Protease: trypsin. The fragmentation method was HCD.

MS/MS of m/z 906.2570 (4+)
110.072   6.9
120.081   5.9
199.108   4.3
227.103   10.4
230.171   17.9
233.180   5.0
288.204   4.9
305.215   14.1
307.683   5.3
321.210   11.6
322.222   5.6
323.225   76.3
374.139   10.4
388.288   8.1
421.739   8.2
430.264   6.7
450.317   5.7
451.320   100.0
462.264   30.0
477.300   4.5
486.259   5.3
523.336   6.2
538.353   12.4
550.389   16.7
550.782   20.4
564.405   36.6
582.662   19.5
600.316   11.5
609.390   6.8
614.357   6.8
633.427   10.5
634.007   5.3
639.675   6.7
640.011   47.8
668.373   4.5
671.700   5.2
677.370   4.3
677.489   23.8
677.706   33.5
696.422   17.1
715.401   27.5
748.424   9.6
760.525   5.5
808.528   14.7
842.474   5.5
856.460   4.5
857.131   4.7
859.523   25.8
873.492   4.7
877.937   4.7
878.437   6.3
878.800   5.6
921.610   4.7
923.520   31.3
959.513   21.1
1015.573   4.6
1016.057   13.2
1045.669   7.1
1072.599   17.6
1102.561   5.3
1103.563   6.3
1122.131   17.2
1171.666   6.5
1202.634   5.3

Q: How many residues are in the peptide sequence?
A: 25 residues long.

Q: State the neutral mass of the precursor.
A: The value is 3620.999 Da, the product of (m/z − 1.00728) and 4.

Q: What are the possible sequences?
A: [TMTpro]-TAHLDEEVNK[TMTpro]GDILVVATGQPEM[Oxidation]VK[TMTpro] (0.99)

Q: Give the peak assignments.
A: y1+ = 451.320, b12+++ = 640.011, b13+++ = 677.706, y5+ = 923.520, y5++ = 462.264, b14+++ = 715.401, y5-CH4SO+ = 859.523, b12++ = 959.513, b7++ = 550.782, b10+++ = 582.662, b14++ = 1072.599, b15++ = 1122.131, y2+ = 550.389, whole tag = 305.215, b13++ = 1016.057, b8++ = 600.316, y3-CH4SO+ = 633.427, internal PE = 227.103, internal PEM[Oxidation] = 374.139, b15+++ = 748.424, b5++ = 421.739, imm. H = 110.072, b3+ = 614.357, y5-CH4SO++ = 430.264, b16++ = 1171.666, b5+ = 842.474, b3++ = 307.683, b6++ = 486.259, b10++ = 873.492, b2+ = 477.300, internal PE-CO = 199.108

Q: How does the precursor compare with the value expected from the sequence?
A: The calculated m/z is 906.2549, so the error is +2.3 ppm.

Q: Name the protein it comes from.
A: C-1-tetrahydrofolate synthase, cytoplasmic (MTHFD1, P11586, Homo sapiens), residues 199 to 223.